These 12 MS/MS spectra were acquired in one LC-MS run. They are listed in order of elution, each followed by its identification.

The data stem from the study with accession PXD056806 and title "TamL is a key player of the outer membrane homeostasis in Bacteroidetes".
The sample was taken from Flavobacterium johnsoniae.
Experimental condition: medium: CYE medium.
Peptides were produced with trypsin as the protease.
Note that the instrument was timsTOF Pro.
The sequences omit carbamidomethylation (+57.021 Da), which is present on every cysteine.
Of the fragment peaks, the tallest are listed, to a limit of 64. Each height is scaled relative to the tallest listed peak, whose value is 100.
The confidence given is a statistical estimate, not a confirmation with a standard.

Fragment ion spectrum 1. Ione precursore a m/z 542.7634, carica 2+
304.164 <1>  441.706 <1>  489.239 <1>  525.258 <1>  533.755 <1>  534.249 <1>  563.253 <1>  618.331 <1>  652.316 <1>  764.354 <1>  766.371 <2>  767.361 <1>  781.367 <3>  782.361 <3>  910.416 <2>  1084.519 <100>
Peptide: YRGQFEER
Match probability: 0.90
Elemental formula: C47H69N15O15
Share of listed intensity explained: 91%
Ions assigned: y2 304.164, precursor-H2O 2+ 533.755, precursor-NH3 2+ 534.249, y4-NH3 563.253, b5 652.316, b6 781.367, b7 910.416, precursor 1084.519

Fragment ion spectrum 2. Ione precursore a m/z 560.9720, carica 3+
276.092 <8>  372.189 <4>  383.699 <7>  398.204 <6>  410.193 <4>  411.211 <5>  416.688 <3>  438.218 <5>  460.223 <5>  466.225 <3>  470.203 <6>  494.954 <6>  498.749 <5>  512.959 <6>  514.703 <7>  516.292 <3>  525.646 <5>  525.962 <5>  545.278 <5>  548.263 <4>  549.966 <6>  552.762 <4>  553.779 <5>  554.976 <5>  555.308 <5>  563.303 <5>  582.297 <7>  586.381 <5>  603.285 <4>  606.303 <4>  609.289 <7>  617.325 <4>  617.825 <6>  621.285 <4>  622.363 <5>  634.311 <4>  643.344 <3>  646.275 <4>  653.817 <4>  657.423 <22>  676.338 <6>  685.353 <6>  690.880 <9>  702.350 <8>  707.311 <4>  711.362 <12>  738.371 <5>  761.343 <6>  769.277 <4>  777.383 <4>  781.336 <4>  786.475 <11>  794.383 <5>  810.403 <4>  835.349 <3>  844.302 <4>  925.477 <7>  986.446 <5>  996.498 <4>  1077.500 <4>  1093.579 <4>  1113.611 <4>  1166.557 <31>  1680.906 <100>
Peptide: SGGVHGNKGTEAAIAAIK
Match probability: 0.90
Elemental formula: C71H121N23O24
Share of listed intensity explained: 51%
Taxon: Flavobacterium johnsoniae
Ions assigned: b5 438.218, y16 3+ 512.959, b12 2+ 548.263, precursor-H2O 3+ 554.976, precursor-NH3 3+ 555.308, y6 586.381, y13 2+ 622.363, y7 657.423, y14 2+ 690.880, b16-H2O 2+ 702.350, b16 2+ 711.362, y8 786.475, b9 794.383, b12-H2O 1077.500, b13 1166.557, precursor 1680.906

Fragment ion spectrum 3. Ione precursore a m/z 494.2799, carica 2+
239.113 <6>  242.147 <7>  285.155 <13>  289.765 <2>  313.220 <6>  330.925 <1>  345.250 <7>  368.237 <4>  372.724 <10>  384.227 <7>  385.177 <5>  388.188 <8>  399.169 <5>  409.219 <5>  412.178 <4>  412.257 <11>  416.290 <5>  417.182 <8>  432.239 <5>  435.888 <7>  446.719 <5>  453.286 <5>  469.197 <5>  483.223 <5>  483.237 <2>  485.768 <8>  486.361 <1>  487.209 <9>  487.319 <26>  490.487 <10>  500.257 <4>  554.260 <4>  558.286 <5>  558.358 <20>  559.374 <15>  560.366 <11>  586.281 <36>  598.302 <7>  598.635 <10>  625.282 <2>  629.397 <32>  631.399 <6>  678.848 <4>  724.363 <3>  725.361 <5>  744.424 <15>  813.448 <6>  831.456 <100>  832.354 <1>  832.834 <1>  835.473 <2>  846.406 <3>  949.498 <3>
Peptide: GVSDAAAAVVK
Match probability: 0.99
Elemental formula: C42H74N12O15
Share of listed intensity explained: 50%
Taxon: Flavobacterium johnsoniae
Ions assigned: int. AAAA 285.155, y3 345.250, b5-H2O 412.178, y4 416.290, b6-H2O 483.223, precursor-NH3 2+ 485.768, y5 487.319, b7-H2O 554.260, y6 558.358, y7 629.397, b9-H2O 724.363, y8 744.424, y9-H2O 813.448, y9 831.456

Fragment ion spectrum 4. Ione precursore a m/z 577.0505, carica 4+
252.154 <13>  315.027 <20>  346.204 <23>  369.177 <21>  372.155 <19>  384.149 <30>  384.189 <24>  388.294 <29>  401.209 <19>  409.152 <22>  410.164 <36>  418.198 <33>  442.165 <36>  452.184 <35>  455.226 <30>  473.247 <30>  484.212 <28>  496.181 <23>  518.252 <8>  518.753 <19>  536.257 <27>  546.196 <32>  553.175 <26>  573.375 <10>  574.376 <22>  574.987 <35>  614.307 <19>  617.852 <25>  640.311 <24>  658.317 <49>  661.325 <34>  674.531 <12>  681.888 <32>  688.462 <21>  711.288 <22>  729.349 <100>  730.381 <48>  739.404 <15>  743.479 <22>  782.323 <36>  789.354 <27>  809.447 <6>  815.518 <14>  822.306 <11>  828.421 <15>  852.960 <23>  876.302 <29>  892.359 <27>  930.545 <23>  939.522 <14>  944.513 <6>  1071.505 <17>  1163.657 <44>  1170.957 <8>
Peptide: KGTNAEGAVDQASFDAGIANIKK
Match probability: 0.90
Elemental formula: C98H161N29O35
Share of listed intensity explained: 37%
Taxon: Flavobacterium johnsoniae
Ions assigned: b4-NH3 384.189, y3 388.294, b4 401.209, b5-NH3 455.226, b11 2+ 536.257, y5 573.375, y12 2+ 617.852, b7-H2O 640.311, b7 658.317, b8 729.349, y14-H2O 2+ 730.381, y7 743.479, b9 828.421, y17 2+ 852.960, b11 1071.505, y11 1163.657

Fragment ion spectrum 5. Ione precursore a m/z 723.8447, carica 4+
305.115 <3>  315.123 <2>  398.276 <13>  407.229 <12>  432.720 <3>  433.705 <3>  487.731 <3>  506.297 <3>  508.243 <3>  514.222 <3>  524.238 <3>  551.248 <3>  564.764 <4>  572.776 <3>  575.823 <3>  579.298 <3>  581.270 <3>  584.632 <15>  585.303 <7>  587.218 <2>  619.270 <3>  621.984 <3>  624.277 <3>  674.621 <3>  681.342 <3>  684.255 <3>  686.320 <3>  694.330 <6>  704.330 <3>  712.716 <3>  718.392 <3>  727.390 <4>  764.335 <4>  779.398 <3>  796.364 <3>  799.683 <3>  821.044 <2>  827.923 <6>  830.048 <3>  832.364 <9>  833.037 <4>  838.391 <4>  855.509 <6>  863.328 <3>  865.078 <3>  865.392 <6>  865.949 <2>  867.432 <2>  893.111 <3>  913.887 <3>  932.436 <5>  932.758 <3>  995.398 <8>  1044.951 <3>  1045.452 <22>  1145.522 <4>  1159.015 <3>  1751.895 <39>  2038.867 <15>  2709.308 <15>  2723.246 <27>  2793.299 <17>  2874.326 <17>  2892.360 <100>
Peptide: VAKVVNDKPDFECMVEGHTDDVPYK
Match probability: 0.90
Elemental formula: C126H194N32O42S2
Share of listed intensity explained: 39%
Taxon: Flavobacterium johnsoniae
Ions assigned: b4 398.276, y3 407.229, y8 2+ 487.731, y4 506.297, b21 3+ 796.364, y21 3+ 832.364, y22 3+ 865.392, y15 2+ 913.887, y17 2038.867, y24 2793.299, precursor 2892.360

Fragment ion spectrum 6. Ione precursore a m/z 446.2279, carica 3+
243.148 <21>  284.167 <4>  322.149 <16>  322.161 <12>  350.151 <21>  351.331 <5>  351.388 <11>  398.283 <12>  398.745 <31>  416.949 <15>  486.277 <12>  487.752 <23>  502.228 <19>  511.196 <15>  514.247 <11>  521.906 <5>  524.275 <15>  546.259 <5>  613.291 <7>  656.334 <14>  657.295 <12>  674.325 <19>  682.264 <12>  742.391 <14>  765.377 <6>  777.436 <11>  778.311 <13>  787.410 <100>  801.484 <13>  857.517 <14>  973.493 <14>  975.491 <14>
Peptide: TVYWLQDFHK
Match probability: 0.99
Elemental formula: C65H89N15O16
Share of listed intensity explained: 30%
Ions assigned: y2 284.167, y4 546.259, y5-NH3 657.295, y5 674.325, y6 787.410, y7 973.493

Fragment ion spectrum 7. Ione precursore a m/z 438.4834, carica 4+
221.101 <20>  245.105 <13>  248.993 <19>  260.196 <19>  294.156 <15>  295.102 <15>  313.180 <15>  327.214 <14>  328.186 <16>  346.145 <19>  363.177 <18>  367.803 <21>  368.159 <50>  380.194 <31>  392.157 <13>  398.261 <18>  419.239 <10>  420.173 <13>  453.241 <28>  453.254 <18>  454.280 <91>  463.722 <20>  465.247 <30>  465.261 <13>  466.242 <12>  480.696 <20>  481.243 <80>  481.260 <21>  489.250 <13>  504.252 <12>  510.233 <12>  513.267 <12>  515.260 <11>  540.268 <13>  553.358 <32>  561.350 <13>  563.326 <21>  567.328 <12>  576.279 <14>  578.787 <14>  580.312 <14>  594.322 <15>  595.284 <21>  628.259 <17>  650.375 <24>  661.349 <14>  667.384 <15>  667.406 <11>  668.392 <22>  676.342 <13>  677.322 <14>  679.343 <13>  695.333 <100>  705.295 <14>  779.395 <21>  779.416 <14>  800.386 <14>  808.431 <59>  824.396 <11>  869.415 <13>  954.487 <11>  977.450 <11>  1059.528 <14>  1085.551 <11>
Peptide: LTEHIVDFENVGHLK
Match probability: 0.90
Elemental formula: C79H123N21O24
Share of listed intensity explained: 35%
Taxon: Flavobacterium johnsoniae
Ions assigned: y2 260.196, int. VGH 294.156, int. IVD 328.186, int. TEH 368.159, int. EHI 380.194, y4 454.280, int. HIVD 465.247, b4 481.243, b5 594.322, y6-NH3 650.375, y6 667.384, y7-NH3 779.395, b7 808.431

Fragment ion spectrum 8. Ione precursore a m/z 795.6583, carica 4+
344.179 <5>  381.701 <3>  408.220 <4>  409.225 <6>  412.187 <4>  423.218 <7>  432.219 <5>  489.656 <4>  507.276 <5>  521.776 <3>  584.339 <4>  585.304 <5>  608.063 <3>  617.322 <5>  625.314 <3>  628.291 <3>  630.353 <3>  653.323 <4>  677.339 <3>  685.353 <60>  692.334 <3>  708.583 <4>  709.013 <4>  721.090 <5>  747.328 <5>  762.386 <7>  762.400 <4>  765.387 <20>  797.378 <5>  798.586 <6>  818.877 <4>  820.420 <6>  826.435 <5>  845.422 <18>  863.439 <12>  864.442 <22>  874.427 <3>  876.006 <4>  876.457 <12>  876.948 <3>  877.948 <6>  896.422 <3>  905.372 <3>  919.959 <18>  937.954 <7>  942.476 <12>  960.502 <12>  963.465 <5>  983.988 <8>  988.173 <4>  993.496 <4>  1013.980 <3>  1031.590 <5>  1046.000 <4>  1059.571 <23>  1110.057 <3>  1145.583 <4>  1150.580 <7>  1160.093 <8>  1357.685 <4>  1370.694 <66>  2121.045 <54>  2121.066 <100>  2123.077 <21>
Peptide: RNYTIGGTPVPGQSPNAIPNPDLKWEETK
Match probability: 0.90
Elemental formula: C141H219N39O45
Share of listed intensity explained: 39%
Taxon: Flavobacterium johnsoniae
Ions assigned: b6-H2O 2+ 344.179, b7 2+ 381.701, b8-H2O 2+ 423.218, b8 2+ 432.219, b10-NH3 2+ 521.776, y5 692.334, b7 762.386, y6 820.420, b8-H2O 845.422, b8 863.439, y15 2+ 876.457, y16 2+ 919.959, b9-H2O 942.476, b9 960.502, y17 2+ 983.988, b10 1059.571, y9 1145.583, y21-NH3 2+ 1150.580, y19 2121.066

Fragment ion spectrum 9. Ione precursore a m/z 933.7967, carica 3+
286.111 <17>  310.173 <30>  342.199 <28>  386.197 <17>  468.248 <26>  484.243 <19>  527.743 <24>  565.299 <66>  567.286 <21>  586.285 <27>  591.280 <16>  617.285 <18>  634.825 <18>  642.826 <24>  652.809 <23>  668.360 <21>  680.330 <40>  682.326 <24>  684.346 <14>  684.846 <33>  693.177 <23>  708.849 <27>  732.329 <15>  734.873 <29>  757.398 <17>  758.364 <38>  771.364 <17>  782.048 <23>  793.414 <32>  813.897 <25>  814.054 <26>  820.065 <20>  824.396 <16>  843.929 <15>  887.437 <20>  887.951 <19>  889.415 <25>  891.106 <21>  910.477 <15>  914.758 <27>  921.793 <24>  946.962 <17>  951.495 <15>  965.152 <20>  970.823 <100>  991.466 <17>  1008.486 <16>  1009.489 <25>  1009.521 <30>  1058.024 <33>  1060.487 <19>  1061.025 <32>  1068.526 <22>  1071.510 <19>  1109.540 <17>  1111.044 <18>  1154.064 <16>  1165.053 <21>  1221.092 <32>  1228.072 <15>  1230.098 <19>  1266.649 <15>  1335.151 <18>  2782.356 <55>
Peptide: IVEPASASGNTSGLTTGTFTNLDPGTYK
Match probability: 0.90
Elemental formula: C121H191N31O45
Share of listed intensity explained: 27%
Taxon: Flavobacterium johnsoniae
Ions assigned: y2 310.173, b3 342.199, y4 468.248, y5 565.299, b7 668.360, y6 680.330, y14 2+ 758.364, y7 793.414, y25 3+ 820.065, y9-NH3 991.466, y9 1008.486, b11-H2O 1009.489, y25-NH3 2+ 1221.092, b14-H2O 1266.649, y27-NH3 2+ 1335.151

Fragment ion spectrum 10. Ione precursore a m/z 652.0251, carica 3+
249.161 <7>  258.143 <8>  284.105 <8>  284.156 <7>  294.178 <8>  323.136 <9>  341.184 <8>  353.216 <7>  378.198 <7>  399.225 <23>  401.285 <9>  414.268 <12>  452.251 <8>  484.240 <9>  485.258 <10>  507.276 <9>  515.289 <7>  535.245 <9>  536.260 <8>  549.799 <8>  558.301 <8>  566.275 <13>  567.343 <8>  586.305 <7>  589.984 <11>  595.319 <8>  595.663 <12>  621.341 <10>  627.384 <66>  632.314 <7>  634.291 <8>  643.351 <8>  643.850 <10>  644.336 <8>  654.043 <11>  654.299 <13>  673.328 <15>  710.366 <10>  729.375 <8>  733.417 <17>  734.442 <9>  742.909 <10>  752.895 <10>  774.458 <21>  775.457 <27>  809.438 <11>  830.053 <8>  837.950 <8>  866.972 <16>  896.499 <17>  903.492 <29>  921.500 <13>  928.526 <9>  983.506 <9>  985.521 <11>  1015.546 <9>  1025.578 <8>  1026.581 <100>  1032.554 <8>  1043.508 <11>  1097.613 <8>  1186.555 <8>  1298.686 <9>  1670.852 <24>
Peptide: LGIDASVTTLSYPDKVFK
Match probability: 0.90
Elemental formula: C90H144N20O28
Share of listed intensity explained: 16%
Taxon: Flavobacterium johnsoniae
Ions assigned: y2 294.178, b4 399.225, b5-H2O 452.251, y16 3+ 595.319, y6 733.417, y13 2+ 742.909, y7 896.499, y8 983.506, y11 1298.686, y15 1670.852

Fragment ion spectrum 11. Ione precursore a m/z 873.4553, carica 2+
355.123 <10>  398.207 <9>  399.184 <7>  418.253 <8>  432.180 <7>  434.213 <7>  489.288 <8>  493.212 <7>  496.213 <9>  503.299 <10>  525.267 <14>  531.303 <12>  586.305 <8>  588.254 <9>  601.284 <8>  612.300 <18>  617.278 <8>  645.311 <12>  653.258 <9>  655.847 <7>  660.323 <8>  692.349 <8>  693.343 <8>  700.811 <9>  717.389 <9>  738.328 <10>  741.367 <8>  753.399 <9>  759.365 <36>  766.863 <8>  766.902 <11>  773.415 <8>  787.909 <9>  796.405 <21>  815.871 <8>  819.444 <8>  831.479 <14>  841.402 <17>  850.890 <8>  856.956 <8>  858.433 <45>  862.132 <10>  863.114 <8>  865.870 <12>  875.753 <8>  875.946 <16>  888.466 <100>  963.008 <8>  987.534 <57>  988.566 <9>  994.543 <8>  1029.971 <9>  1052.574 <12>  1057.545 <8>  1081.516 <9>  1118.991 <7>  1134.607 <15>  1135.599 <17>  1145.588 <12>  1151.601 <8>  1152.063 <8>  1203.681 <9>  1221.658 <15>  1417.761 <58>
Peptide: VNDPVSFVPVTELSDK
Match probability: 0.90
Elemental formula: C78H124N18O27
Share of listed intensity explained: 47%
Taxon: Flavobacterium johnsoniae
Ions assigned: b5 525.267, b6 612.300, y6 692.349, b7-H2O 741.367, b7 759.365, y14 2+ 766.902, y7-H2O 773.415, b8-NH3 841.402, b8 858.433, y8 888.466, y9 987.534, y10 1134.607, y11 1221.658, y13 1417.761

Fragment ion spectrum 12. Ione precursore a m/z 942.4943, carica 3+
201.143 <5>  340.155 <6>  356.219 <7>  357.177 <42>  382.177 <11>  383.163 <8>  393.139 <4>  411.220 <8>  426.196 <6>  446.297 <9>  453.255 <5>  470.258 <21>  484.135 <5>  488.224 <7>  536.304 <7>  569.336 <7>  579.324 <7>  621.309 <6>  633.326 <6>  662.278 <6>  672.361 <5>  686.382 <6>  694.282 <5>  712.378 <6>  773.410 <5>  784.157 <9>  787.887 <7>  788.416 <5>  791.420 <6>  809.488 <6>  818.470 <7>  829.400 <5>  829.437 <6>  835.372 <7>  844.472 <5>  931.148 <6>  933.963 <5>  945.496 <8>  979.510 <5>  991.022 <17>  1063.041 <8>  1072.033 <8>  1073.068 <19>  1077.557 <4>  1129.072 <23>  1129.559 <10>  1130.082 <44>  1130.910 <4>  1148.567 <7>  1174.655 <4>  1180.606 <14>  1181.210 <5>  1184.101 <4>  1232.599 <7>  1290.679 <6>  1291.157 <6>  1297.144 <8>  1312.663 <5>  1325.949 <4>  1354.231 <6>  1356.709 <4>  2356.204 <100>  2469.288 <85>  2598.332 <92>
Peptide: NLEIVNYYESEGLKNAAVVTETIQK
Match probability: 0.90
Elemental formula: C125H201N31O43
Share of listed intensity explained: 54%
Taxon: Flavobacterium johnsoniae
Ions assigned: b3-NH3 340.155, int. LEI 356.219, b3 357.177, b4 470.258, b5 569.336, y7 818.470, b7-NH3 829.400, y16 2+ 844.472, y19-H2O 2+ 1063.041, y19 2+ 1072.033, y20 2+ 1129.072, y23-H2O 2+ 1290.679, y23-NH3 2+ 1291.157, y21 2356.204, y22 2469.288, y23 2598.332